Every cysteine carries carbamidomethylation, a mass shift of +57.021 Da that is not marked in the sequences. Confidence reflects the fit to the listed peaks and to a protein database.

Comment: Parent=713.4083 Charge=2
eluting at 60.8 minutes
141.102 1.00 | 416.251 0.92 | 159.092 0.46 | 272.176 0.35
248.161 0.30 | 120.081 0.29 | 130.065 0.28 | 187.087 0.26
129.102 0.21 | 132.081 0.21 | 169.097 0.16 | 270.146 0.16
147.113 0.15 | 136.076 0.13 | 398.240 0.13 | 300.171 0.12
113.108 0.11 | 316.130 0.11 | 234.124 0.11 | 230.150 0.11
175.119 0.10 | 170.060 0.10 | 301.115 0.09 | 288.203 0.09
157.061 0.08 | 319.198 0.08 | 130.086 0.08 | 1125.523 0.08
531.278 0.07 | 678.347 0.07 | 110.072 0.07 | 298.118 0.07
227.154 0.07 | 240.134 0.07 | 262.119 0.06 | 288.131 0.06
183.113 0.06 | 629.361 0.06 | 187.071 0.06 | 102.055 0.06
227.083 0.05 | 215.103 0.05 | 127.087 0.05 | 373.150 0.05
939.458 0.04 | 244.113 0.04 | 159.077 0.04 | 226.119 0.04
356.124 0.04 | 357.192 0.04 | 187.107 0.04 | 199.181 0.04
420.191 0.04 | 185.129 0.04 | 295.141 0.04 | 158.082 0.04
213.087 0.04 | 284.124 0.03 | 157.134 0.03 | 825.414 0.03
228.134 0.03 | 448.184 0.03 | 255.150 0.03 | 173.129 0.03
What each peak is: 147.11 = y1 +K | 629.36 = y7 | 316.13 = b2 +EW | 129.10 = y1-H2O | 130.09 = y1-NH3 | 398.24 = y9-H2O++ | 298.12 = b2-H2O | 102.06 = a1 | 288.13 = a2 | 159.09 = imm W
Shortlist:
1. EWIIAALGPSAVAK (prob. 0.60)
Probable co-eluting peptide: LWGENFFDPATK (2+), giving 248.16 = y2 | 300.17 = b2 | 319.20 = y3 | 357.19 = b3 | 416.25 = y4 | 531.28 = y5 | 678.35 = y6 | 825.41 = y7 | 939.46 = y8 | 1125.52 = y10

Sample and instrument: Digestion enzyme: trypsin. The fragmentation method was HCD.